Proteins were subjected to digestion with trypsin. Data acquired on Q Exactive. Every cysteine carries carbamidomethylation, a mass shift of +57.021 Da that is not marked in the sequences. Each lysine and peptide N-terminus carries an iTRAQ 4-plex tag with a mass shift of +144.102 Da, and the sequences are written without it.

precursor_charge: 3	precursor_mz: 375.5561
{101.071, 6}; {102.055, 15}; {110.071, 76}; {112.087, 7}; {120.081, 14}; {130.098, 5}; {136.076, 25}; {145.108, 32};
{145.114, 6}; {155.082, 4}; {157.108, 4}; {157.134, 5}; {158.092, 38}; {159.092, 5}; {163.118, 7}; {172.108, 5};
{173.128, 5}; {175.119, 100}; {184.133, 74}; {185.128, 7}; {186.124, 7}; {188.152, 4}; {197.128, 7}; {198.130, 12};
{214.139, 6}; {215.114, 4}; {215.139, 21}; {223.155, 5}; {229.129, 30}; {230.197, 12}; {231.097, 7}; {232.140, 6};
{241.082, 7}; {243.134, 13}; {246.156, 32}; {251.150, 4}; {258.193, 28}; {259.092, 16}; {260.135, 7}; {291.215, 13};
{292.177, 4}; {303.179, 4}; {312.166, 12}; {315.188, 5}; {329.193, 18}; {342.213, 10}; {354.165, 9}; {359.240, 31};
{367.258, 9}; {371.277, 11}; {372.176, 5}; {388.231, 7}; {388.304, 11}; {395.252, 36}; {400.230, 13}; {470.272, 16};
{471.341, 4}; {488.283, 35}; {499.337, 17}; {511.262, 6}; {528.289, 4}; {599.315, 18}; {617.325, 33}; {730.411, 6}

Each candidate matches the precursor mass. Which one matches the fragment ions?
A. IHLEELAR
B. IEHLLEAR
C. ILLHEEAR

A

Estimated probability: 0.99
Ions assigned:
- imm(E), 102.055
- imm(H), 110.071
- imm(R-NH3), 112.087
- whole tag, 145.108
- y1-H2O+, 157.108
- LA-CO internal, 157.134
- y1-NH3+, 158.092
- y1+, 175.119
- LA internal, 185.128
- b2++, 198.130
- LE-CO internal, 215.139
- HL-CO internal, 223.155
- y2-NH3+, 229.129
- a1+, 230.197
- EE-CO internal, 231.097
- EE-H2O internal, 241.082
- LE internal, 243.134
- y2+, 246.156
- HL internal, 251.150
- b1+, 258.193
- EE internal, 259.092
- y3-NH3+, 342.213
- LEE-H2O internal, 354.165
- y3+, 359.240
- a2+, 367.258
- LEE internal, 372.176
- b2+, 395.252
- y4-H2O+, 470.272
- y4+, 488.283
- y5-H2O+, 599.315
- y5+, 617.325
- y6+, 730.411